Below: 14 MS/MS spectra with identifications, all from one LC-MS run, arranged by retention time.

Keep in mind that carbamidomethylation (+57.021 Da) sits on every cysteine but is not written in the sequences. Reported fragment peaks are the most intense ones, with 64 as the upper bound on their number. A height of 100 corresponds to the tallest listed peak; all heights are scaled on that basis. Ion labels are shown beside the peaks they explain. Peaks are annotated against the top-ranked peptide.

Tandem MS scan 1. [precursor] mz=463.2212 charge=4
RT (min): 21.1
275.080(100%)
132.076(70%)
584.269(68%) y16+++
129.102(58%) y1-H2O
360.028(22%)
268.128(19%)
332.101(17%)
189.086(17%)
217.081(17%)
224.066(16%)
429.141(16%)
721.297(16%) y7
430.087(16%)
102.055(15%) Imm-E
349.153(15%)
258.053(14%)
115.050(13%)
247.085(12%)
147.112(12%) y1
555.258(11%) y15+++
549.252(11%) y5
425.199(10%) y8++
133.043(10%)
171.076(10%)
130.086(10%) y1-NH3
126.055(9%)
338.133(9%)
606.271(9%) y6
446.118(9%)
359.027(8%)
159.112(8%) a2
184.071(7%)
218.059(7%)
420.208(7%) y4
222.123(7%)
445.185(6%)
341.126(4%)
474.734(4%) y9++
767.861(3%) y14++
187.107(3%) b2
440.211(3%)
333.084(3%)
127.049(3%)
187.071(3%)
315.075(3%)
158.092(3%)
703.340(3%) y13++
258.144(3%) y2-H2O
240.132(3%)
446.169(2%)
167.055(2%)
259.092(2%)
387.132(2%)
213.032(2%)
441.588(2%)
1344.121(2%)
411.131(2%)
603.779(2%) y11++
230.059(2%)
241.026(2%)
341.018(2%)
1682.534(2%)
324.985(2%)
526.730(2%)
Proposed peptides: {"VSEEAKEEVKDGEGSEK": "secure"}
Matched intensity: 33%; Organism: Brugia malayi

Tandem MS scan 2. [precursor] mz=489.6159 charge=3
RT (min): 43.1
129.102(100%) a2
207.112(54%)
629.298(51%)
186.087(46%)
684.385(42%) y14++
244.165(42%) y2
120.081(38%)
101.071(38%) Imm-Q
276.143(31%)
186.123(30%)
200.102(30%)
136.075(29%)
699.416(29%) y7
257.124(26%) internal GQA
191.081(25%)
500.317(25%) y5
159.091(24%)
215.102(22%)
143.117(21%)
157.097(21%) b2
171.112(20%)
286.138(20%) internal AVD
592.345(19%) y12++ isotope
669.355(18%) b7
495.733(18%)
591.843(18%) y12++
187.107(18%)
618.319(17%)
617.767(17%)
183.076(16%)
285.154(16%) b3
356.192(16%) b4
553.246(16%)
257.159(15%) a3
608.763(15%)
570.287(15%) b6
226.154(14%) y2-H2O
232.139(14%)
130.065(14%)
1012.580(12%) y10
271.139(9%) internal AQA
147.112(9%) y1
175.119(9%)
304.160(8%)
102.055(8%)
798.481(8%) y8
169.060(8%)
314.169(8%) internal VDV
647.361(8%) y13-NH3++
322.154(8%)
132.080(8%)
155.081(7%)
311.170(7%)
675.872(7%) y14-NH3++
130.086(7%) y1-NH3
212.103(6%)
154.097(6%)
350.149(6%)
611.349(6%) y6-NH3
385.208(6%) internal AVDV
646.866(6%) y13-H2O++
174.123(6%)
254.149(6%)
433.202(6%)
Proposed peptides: {"VGQAVDVVAQAGKPK": "secure"}
Matched intensity: 46%; Organism: Brugia malayi

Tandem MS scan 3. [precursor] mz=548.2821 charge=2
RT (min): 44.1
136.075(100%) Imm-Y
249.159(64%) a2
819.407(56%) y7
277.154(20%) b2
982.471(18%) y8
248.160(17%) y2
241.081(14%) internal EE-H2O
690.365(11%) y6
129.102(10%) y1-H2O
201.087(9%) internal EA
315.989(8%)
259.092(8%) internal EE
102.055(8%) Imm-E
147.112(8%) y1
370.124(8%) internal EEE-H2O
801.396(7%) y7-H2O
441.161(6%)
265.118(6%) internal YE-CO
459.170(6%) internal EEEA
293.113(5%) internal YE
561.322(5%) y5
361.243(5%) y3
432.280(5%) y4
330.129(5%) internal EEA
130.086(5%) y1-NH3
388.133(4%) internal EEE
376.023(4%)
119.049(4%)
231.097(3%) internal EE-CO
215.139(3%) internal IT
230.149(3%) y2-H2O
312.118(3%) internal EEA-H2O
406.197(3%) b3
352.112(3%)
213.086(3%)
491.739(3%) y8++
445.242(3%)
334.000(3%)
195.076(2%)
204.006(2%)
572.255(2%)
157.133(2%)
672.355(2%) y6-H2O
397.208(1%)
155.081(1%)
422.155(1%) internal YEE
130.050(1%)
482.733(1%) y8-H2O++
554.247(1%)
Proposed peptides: {"LYEEEAITK": "secure"}
Matched intensity: 90%; Organism: Brugia malayi

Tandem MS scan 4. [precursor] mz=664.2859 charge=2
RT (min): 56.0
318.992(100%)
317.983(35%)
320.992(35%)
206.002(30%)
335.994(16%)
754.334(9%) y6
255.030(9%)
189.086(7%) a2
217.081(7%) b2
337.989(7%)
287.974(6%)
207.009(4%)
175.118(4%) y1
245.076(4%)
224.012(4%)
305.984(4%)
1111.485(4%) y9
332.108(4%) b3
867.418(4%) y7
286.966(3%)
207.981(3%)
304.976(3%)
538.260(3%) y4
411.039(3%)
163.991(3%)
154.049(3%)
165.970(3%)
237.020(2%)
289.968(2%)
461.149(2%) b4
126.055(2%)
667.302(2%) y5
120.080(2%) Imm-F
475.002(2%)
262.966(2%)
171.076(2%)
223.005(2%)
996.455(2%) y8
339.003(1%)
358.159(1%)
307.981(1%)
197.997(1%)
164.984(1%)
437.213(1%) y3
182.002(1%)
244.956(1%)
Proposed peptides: {"SEDELSETFDR": "probable"}
Matched intensity: 15%; Organism: Brugia malayi

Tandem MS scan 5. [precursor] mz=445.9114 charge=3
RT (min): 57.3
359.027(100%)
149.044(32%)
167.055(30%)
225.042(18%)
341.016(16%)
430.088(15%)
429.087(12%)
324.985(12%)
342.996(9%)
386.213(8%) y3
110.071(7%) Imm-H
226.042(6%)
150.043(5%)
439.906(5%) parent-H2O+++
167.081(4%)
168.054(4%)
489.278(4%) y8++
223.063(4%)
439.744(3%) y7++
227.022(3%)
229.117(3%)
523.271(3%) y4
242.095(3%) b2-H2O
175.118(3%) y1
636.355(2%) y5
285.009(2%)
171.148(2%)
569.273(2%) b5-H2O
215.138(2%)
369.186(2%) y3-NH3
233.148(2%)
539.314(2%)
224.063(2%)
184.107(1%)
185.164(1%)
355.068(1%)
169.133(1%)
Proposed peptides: {"QMVVEILHPNR": "probable"}
Matched intensity: 12%; Organism: Brugia malayi

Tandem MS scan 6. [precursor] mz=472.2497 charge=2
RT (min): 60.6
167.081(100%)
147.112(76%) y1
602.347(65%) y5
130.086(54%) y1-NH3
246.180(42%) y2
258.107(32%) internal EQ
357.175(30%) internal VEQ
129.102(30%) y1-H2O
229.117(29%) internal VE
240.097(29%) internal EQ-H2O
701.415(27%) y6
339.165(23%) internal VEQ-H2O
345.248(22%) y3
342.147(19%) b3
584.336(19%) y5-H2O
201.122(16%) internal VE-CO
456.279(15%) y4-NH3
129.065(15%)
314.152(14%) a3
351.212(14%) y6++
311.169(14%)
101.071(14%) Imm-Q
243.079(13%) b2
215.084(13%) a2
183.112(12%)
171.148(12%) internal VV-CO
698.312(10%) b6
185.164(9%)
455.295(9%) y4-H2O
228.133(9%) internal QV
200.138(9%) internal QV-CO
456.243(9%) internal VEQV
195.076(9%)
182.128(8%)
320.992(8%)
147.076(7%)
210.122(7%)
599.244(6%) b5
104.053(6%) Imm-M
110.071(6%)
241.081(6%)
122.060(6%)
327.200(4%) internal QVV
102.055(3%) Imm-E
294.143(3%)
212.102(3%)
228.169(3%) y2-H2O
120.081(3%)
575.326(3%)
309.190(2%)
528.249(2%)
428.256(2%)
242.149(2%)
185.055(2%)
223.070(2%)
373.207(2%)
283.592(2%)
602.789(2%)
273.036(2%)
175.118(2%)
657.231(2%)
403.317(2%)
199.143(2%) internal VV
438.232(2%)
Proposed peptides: {"[-17.0265]-QMVEQVVK": "secure"}
Matched intensity: 74%; Organism: Brugia malayi

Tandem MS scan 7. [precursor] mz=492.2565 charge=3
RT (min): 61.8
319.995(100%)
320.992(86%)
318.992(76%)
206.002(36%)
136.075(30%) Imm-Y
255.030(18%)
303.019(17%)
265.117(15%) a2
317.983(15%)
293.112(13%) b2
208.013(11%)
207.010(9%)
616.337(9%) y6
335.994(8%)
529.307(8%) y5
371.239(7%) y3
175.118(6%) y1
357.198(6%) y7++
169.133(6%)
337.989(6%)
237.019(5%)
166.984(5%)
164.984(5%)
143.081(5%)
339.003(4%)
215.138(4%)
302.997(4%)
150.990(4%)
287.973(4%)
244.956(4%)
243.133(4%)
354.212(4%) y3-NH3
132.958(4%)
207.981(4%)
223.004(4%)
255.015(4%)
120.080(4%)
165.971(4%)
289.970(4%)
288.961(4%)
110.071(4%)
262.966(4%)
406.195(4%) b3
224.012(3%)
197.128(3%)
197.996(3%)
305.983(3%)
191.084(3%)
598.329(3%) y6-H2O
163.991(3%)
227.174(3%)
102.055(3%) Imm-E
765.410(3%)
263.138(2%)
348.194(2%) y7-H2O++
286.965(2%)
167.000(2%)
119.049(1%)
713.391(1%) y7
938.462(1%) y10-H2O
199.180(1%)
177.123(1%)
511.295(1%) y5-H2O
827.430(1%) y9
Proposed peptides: {"YEILEGGPSGTPVR": "secure"}
Matched intensity: 18%; Organism: Brugia malayi

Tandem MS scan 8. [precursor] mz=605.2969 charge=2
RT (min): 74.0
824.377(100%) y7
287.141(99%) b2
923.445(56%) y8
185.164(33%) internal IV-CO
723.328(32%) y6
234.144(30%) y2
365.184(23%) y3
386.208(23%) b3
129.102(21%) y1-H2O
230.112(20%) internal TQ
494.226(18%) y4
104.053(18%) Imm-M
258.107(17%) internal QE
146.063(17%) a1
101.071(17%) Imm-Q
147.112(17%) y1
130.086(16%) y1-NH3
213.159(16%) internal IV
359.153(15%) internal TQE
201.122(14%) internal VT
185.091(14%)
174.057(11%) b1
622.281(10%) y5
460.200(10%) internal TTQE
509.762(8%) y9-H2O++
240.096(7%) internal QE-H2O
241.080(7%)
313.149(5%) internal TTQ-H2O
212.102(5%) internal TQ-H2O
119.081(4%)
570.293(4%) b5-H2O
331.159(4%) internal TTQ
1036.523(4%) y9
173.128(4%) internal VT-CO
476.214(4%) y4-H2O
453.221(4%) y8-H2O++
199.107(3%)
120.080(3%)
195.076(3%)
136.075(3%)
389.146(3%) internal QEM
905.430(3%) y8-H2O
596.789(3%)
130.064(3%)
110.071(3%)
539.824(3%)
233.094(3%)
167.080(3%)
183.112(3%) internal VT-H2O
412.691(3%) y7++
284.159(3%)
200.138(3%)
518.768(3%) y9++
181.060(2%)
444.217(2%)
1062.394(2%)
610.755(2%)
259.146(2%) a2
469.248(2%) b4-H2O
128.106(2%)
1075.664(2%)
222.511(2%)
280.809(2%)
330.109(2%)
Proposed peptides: {"[+42.0106]-MIVTTQEMSK": "secure"}
Matched intensity: 90%; Organism: Brugia malayi

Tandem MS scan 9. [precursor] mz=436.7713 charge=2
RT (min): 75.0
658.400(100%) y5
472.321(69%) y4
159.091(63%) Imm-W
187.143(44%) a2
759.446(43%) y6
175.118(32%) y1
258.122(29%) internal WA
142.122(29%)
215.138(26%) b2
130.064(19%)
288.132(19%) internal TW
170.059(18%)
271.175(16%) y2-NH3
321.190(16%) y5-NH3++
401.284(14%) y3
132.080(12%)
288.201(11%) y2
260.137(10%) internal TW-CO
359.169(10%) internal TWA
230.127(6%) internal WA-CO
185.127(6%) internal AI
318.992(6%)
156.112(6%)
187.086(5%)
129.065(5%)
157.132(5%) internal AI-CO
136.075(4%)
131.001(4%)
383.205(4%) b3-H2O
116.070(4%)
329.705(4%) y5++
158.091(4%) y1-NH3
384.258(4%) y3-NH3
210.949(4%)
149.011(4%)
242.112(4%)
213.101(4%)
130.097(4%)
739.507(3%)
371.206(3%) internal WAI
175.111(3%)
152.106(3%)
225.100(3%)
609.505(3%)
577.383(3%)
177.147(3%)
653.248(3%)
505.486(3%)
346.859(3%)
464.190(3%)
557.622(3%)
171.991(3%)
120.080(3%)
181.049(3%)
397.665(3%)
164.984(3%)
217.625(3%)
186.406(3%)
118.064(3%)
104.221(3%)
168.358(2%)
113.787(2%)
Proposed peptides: {"ITWAIIR": "secure"}
Matched intensity: 73%; Organism: Brugia malayi

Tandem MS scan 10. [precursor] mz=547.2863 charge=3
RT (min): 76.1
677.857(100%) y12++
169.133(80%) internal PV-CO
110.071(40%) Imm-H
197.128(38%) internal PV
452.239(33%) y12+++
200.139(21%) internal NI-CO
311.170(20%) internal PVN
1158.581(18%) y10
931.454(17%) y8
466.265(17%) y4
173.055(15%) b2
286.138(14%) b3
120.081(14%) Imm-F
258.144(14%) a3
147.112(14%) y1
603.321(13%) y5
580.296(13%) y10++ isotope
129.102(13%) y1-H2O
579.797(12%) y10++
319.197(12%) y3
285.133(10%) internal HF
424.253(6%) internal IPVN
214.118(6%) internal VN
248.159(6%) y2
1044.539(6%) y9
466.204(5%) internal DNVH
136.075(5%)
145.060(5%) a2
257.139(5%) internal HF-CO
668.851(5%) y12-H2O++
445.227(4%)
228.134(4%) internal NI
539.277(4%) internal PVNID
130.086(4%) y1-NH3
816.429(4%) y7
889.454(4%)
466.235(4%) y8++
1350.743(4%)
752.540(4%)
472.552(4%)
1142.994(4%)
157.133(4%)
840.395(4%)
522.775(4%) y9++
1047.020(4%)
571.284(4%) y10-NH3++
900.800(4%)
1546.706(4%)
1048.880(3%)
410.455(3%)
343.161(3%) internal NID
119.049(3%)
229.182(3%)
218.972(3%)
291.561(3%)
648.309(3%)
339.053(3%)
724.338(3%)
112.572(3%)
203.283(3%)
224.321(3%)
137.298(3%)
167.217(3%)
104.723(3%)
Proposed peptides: {"DGIPVNIDNVHFATK": "secure"}
Matched intensity: 87%

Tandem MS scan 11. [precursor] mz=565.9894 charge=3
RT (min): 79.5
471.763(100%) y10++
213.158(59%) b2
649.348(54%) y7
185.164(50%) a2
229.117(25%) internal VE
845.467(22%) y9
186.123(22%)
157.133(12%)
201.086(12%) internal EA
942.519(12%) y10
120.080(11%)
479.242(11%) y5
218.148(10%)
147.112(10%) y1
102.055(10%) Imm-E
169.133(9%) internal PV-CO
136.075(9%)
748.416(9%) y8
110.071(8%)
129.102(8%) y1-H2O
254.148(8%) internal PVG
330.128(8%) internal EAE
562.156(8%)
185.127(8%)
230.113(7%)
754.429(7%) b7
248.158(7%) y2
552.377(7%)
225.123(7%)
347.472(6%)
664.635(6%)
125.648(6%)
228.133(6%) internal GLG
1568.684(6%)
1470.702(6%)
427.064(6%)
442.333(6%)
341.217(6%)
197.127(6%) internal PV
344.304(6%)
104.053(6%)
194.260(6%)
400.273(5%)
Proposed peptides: {"IVLVEAEPPVGLGSSTK": "secure"}
Matched intensity: 71%; Organism: Brugia malayi

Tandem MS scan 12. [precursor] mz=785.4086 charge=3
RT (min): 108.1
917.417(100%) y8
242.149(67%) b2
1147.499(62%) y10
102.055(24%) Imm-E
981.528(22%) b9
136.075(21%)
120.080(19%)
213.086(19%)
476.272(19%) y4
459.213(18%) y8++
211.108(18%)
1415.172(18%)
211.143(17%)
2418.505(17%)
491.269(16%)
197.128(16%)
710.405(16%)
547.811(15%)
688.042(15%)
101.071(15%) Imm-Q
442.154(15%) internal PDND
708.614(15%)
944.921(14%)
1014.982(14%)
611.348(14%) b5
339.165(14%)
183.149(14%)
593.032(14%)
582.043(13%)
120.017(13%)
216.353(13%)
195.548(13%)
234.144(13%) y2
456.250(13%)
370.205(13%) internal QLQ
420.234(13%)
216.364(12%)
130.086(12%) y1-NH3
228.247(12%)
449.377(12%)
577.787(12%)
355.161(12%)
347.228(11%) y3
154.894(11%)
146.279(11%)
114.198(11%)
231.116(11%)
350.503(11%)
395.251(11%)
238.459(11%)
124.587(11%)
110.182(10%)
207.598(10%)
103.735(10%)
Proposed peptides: {"LQLQQVEAALLTEPDNDELSK": "probable"}
Matched intensity: 43%; Organism: Brugia malayi

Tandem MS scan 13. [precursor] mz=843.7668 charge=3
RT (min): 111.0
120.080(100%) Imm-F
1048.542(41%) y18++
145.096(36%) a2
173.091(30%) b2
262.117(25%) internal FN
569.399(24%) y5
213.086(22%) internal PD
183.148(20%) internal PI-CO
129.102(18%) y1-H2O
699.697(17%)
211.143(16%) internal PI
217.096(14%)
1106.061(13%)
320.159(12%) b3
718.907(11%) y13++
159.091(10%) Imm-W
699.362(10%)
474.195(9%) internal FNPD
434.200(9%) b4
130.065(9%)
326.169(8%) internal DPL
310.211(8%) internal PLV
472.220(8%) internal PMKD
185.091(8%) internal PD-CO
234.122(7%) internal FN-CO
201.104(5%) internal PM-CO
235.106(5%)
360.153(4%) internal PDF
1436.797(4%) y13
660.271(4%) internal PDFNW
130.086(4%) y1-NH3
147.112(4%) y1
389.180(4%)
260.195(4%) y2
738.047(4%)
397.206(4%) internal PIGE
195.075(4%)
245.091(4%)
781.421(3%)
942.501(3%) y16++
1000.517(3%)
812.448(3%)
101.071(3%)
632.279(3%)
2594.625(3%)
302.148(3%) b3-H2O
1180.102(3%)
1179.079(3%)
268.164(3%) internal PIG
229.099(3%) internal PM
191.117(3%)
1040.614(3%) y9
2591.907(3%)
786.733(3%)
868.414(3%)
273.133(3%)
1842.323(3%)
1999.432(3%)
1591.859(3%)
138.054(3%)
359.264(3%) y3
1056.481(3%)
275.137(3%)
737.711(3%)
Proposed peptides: {"TAFNPDFNWPIGEPMKDPLVLK": "probable"}
Matched intensity: 77%

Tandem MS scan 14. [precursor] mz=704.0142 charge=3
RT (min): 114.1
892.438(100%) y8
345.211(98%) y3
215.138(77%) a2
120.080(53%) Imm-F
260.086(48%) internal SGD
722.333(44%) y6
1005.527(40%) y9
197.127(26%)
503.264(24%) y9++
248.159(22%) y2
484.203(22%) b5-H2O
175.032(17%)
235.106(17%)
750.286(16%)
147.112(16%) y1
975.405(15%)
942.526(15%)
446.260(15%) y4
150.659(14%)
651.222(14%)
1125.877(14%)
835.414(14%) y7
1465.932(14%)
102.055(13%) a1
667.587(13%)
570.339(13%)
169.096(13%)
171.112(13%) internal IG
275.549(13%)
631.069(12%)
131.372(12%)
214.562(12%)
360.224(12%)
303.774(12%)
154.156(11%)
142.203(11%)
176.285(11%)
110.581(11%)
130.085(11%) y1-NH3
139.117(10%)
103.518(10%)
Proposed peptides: {"ELSGDFEDVIIGLM[+15.9949]ETPTK": "probable"}
Matched intensity: 64%

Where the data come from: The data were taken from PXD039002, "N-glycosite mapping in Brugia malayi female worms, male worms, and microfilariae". Sample species: Brugia malayi. Recorded for this sample: material: whole worms; time: adult female; treatment: PNGase F deglycosylation in 18O water; extract: total tryptic peptides (no enrichment). Proteolysis: trypsin. Fragmentation: HCD; instrument: Q Exactive.